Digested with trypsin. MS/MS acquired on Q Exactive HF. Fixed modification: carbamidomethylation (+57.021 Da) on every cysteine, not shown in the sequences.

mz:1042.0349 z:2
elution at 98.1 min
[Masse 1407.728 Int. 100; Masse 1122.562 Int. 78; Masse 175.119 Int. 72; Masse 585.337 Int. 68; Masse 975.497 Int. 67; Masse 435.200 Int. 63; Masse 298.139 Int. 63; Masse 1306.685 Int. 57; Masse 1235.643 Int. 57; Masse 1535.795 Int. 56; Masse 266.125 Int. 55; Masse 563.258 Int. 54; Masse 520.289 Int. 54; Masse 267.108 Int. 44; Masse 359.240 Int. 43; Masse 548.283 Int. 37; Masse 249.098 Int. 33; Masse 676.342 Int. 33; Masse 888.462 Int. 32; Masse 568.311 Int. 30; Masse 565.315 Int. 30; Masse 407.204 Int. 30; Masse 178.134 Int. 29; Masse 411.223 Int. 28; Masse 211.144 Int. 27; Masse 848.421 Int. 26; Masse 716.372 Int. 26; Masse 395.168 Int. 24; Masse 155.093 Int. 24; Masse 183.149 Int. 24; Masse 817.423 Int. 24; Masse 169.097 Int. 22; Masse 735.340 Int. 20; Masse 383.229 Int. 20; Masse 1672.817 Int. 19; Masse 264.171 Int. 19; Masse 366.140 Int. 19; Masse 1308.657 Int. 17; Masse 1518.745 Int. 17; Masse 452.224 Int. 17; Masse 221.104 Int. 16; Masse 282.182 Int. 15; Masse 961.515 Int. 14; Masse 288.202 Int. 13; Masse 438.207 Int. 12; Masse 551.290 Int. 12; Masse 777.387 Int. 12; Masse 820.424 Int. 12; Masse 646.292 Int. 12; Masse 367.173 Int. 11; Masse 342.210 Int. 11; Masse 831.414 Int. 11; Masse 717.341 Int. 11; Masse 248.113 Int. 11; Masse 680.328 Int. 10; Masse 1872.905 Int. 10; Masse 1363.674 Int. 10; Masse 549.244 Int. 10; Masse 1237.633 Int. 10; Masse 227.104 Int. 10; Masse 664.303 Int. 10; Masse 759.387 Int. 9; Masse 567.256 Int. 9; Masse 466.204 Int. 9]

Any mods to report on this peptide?
No modification to report.

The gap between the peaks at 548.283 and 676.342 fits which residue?
The peaks are 128.059 apart, matching glutamine (Q) with residue mass 128.059.

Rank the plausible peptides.
IPAEHQTALFSATMPEAIR (99%)

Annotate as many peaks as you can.
1407.728  y13
1122.562  y10
175.119  y1
585.337  y5
975.497  y9
435.200  int PAEH
298.139  int PAE
1306.685  y12
1235.643  y11
1535.795  y14
266.125  int HQ
563.258  int PAEHQ
520.289  a5
267.108  int EH
359.240  y3
548.283  b5
249.098  int EH-H2O
676.342  b6
888.462  y8
568.311  y5-NH3
411.223  b4
211.144  b2
848.421  b8
716.372  y6
395.168  int EHQ
183.149  a2
817.423  y7
169.097  int PA
383.229  a4
264.171  b3-H2O
1518.745  y14-NH3
282.182  b3
961.515  b9
288.202  y2
438.207  int HQTA
777.387  b7
367.173  int HQT
342.210  y3-NH3
1872.905  y17
227.104  int PE
664.303  int PAEHQT
759.387  b7-H2O
466.204  int AEHQ